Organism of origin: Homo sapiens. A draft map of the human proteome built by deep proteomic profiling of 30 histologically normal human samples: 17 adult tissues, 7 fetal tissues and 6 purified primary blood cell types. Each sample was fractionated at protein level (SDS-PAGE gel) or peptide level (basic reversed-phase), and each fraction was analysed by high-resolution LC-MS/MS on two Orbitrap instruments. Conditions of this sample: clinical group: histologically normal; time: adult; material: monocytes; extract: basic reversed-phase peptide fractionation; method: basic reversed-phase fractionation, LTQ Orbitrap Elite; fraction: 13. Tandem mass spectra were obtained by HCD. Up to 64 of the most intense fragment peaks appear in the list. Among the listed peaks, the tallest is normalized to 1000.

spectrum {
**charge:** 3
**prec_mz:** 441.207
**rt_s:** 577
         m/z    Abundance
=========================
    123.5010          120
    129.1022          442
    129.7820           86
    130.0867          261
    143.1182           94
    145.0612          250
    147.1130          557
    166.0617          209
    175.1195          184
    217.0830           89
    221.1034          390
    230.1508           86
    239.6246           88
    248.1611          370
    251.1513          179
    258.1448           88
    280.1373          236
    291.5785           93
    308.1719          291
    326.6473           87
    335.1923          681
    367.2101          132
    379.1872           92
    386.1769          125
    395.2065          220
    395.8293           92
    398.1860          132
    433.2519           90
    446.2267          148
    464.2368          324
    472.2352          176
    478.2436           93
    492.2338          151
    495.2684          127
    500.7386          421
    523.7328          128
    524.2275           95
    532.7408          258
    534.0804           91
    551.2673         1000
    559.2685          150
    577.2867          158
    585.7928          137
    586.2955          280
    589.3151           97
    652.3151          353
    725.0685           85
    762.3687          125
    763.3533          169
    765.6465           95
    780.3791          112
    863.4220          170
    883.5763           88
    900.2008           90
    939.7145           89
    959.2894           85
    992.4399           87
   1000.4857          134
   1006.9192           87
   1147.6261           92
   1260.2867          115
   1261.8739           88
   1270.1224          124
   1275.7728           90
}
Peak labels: y1-H2O = 129.1022, y1-NH3 = 130.0867, b2 = 145.0612, y1 = 147.1130, int(SE) = 217.0830, a3 = 230.1508, y2 = 248.1611, int(IH) = 251.1513, b3 = 258.1448, int(GIH) = 308.1719, b6-H2O++ = 326.6473, y3 = 335.1923, a4 = 367.2101, b7++ = 386.1769, b4 = 395.2065, int(IHM(+15.99)) = 398.1860, y4-H2O = 446.2267, y4 = 464.2368, b5-CH4SO = 478.2436, y9-CH4SO++ = 500.7386, y9-H2O++ = 523.7328, b5-H2O = 524.2275, y9++ = 532.7408, y5 = 551.2673, y6 = 652.3151, y7-H2O = 762.3687, y7-NH3 = 763.3533, y7 = 780.3791
Candidates:
1. SGIHM(+15.99)QTSESTK (99%)
Modifications: oxidation on M5
Chemical formula: C52H88N16O22S
Explained intensity: 61%
Bond coverage: 10 of 11
Protein: Platelet endothelial cell adhesion molecule (PECAM1, P16284)
Taxon: Homo sapiens
Residues the ladder does not order: S1-G2